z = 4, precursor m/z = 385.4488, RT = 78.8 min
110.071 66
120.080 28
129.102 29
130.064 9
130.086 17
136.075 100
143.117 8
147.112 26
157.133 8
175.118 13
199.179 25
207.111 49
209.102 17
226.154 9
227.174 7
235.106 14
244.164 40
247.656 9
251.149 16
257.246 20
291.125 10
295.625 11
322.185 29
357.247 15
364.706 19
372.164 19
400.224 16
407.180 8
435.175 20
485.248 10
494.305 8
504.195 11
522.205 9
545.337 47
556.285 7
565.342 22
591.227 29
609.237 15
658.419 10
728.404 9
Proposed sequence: EWHSSLAYAHLPK
Confidence in the match: near certain
Close rivals: -
Mods: none
Molecular formula: C72H103N19O19
Theoretical neutral mass: 1537.7678 Da
Error: -1.1 ppm
Share of listed intensity explained: 70%
Cleavages seen: 7 of 12
Organism: Sparus aurata
Order not fixed by the main ion series: E1-L6
Labelled peaks:
110.071 66 immonium H
120.080 28 unassigned
129.102 29 y1-H2O
130.064 9 unassigned
130.086 17 y1-NH3
136.075 100 immonium Y
143.117 8 unassigned
147.112 26 y1
157.133 8 unassigned
175.118 13 unassigned
199.179 25 unassigned
207.111 49 internal-AY-CO
209.102 17 internal-AH
226.154 9 y2-H2O
227.174 7 unassigned
235.106 14 internal-AY
244.164 40 y2
247.656 9 y4++
251.149 16 internal-HL
257.246 20 unassigned
291.125 10 unassigned
295.625 11 unassigned
322.185 29 internal-AHL
357.247 15 y3
364.706 19 y6++
372.164 19 internal-YAH
400.224 16 y7++
407.180 8 unassigned
435.175 20 b3-H2O
485.248 10 internal-YAHL
494.305 8 y4
504.195 11 unassigned
522.205 9 b4-H2O
545.337 47 unassigned
556.285 7 unassigned
565.342 22 y5
591.227 29 unassigned
609.237 15 b5-H2O
658.419 10 unassigned
728.404 9 y6

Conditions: The sample was prepared from Sparus aurata. Experimental condition: material: skin mucus; treatment: hypoxia. The protease here was trypsin. The instrument in this experiment was Q Exactive.